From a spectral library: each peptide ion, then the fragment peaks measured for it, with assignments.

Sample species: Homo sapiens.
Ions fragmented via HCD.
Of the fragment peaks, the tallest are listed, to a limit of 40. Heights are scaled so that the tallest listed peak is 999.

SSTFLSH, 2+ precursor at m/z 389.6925
110.072 176 imm H
120.082 110 imm F
129.067 187
133.087 55
147.077 396 a2
156.078 698 y1
157.063 40 b2-H2O
161.093 40 internal-ST-CO
171.077 33 internal-ST-H2O
175.072 207 b2
189.088 31 internal-ST
203.119 67
221.130 188 internal-TF-CO
225.099 193 y2-H2O
231.115 69 internal-TF-H2O
240.098 43
243.110 698 y2
249.125 98 internal-TF
252.136 96 y4(2+)
256.004 85
258.110 102 b3-H2O
265.144 34
272.141 53
274.015 78
284.011 999
293.654 63 y5-H2O(2+)
302.660 31 y5(2+)
313.026 404
328.165 308
337.170 31 y6-H2O(2+)
338.183 53 y3-H2O
356.195 423 y3
362.210 37 internal-TFL
372.234 44
485.259 32
503.264 408 y4
586.306 43 y5-H2O
604.313 286 y5
655.321 49
691.345 60 y6
Est. probability: 99%

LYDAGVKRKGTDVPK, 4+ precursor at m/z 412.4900
129.053 54
129.102 181 y1-H2O
130.159 60
136.076 651 imm Y
147.113 69 y1
159.076 44 internal-GT
196.094 143
226.153 49 y2-H2O
233.093 58
244.165 357 y2
249.160 217 a2
251.103 79 internal-YD-CO
253.986 128
279.098 123 internal-YD
295.011 196
301.141 134
305.992 200
310.019 50
311.006 156
316.900 44
334.912 207
337.023 50
343.234 158 y3
375.883 47
376.866 941
390.723 179
394.877 999
395.575 53 y11(3+)
419.255 279 y12(3+)
457.597 273 y13(3+)
506.282 48
506.800 158
511.953 527 y14(3+)
564.317 182
592.861 146 y11(2+)
596.313 80
628.379 264 y12(2+)
645.845 143
685.893 299 y13(2+)
1261.164 51
Est. probability: 90%